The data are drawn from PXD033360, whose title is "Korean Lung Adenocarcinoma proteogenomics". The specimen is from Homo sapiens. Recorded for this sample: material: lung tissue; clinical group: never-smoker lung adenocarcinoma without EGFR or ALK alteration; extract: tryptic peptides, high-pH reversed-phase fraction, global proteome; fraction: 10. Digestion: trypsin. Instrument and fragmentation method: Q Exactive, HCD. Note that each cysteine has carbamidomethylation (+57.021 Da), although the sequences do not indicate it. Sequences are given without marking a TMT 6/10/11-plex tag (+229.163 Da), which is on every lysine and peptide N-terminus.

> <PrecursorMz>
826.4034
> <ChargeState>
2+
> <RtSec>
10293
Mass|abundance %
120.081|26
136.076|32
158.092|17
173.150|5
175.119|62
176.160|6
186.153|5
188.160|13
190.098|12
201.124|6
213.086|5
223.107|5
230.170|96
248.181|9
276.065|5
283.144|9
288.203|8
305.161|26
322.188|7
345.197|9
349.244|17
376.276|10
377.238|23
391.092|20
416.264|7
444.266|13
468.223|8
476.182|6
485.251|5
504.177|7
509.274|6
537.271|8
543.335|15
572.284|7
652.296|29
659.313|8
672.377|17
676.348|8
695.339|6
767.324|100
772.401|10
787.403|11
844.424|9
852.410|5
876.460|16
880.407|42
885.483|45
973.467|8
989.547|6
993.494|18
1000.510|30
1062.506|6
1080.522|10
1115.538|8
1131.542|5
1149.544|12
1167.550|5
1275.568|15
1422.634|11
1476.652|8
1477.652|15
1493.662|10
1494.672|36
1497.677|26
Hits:
* FCDDILSSYFR (99%)
Formula: C72[13C]4H111N16[15N]O22S
Mass error: +0.5 ppm
Explained intensity: 69%
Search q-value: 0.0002
Measured neutral mass: 1650.792 Da
Fragment matches:
ion	m/z
immonium F	120.08
immonium Y	136.08
y1-NH3+	158.09
y1+	175.12
internal-LS	201.12
whole tag	230.17
internal-CD	276.07
y2-NH3+	305.16
y2+	322.19
a1+	349.24
b1+	377.24
internal-CDD	391.09
y3-NH3+	468.22
y3+	485.25
internal-CDDI	504.18
a2+	509.27
b2+	537.27
y4+	572.28
b3+	652.30
y5+	659.31
b4+	767.32
y6+	772.40
a5+	852.41
b5+	880.41
y7+	885.48
b6+	993.49
y8+	1000.51
b7-H2O+	1062.51
b7+	1080.52
y9+	1115.54
b8-H2O+	1149.54
b8+	1167.55
y10+	1275.57